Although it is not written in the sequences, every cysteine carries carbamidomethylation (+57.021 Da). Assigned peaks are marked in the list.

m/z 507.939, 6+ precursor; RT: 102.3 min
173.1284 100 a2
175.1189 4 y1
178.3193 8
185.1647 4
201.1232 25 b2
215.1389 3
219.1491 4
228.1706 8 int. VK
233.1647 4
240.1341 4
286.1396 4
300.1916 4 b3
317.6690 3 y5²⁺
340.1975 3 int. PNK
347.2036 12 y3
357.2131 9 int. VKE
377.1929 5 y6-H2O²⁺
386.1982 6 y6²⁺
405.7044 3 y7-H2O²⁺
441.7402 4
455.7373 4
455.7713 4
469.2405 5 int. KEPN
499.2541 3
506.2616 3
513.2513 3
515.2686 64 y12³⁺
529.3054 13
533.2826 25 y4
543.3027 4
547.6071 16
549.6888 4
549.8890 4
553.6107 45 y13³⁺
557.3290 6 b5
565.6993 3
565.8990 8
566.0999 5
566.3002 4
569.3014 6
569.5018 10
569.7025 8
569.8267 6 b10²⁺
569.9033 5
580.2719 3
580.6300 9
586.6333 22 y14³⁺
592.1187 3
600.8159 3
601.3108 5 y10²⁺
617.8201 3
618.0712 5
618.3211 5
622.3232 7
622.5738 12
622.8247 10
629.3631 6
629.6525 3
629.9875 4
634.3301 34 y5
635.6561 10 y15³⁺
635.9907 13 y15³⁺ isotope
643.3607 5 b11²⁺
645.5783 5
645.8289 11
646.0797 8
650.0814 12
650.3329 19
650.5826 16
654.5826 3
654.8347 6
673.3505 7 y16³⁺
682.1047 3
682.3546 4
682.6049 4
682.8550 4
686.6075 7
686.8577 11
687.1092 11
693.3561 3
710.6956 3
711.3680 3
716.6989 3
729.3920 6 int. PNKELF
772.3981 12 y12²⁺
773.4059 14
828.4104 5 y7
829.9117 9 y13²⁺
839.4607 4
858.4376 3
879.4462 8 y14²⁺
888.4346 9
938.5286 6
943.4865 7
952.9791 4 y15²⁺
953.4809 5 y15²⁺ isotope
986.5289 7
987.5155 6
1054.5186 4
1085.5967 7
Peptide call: SLVKEPNKELFVDWRPYLGHTWTAR 99%
Formula: C142H212N38O37 | Monoisotopic mass: 3041.5876 Da | Cleavages seen: 15 of 24 | Order not shown by the fragments: S1-L2, K4-E5, P6-E9, W14-R15, P16-L18, T23-A24

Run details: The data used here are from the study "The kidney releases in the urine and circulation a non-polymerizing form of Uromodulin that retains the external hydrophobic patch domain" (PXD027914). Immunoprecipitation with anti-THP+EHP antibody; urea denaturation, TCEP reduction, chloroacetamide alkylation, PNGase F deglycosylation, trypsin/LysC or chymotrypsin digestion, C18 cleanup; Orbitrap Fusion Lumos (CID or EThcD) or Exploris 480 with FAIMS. Proteolysis: trypsin. Fragmentation by HCD.